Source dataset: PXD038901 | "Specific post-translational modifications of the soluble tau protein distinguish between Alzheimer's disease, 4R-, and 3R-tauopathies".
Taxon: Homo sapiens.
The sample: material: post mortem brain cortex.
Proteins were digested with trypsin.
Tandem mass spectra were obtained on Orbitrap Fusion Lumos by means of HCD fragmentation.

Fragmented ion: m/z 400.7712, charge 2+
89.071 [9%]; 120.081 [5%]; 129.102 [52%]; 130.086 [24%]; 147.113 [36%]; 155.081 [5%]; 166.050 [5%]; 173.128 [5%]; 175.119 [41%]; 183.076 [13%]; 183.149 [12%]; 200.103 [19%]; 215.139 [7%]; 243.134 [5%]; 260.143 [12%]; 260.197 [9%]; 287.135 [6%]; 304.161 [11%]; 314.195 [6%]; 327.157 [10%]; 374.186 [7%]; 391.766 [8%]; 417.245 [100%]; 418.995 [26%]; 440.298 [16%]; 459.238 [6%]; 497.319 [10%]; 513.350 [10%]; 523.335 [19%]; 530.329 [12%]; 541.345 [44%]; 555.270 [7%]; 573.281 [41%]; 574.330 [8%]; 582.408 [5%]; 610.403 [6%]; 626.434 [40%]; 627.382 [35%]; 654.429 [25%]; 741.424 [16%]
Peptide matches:
1. TRALVLK | 0.15
2. RGILTLK | 0.15
Neutral mass: 799.528 Da
Marked peaks for the first candidate: y1-H2O (129.10) | b5 (541.35) | a6 (626.43) | y1 (147.11) | b6 (654.43) | y1-NH3 (130.09) | b5-H2O (523.34) | internal-RALV (440.30) | a5 (513.35) | y2 (260.20) | precursor-H2O 2+ (391.77)